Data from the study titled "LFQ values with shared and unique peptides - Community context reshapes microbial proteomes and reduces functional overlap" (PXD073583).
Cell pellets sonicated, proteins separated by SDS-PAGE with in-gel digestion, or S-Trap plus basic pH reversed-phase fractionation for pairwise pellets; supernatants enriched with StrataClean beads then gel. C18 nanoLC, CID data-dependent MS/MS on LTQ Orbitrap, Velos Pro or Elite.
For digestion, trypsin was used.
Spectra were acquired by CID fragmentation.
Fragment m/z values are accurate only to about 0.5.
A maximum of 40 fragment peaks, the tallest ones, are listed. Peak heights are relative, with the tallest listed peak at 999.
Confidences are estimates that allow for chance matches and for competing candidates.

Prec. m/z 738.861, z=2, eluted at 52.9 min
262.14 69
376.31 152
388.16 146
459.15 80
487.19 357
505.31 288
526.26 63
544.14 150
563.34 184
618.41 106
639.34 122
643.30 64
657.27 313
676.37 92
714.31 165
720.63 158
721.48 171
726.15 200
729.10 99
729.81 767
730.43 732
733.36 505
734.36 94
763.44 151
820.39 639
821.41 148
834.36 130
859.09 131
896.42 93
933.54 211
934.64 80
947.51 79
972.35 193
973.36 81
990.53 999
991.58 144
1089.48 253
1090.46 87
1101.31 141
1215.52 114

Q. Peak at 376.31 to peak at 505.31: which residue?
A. Gap 129.00: glutamate (E), residue mass 129.04.

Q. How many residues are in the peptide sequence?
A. The peptide is 15 residues long.

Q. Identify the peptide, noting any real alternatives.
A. GGMAAVGLSDIENSR
Est. probability: 0.99

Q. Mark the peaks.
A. y2 = 262.14 | y3 = 376.31 | b5 = 388.16 | a6 = 459.15 | b6 = 487.19 | y4 = 505.31 | b7-H2O = 526.26 | b7 = 544.14 | y5 = 618.41 | b8-H2O = 639.34 | b8 = 657.27 | precursor-H2O++ = 729.81 | y6 = 733.36 | y6 13C = 734.36 | y7 = 820.39 | y7 13C = 821.41 | y8 = 933.54 | y8 13C = 934.64 | b11 = 972.35 | b11 13C = 973.36 | y9 = 990.53 | y9 13C = 991.58 | y10 = 1089.48 | y10 13C = 1090.46 | b12 = 1101.31 | b13 = 1215.52

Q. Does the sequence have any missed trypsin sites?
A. No missed cleavages.

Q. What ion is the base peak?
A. m/z 990.53 is assigned as y9, that is, the last 9 residues (GLSDIENSR), charge 1+.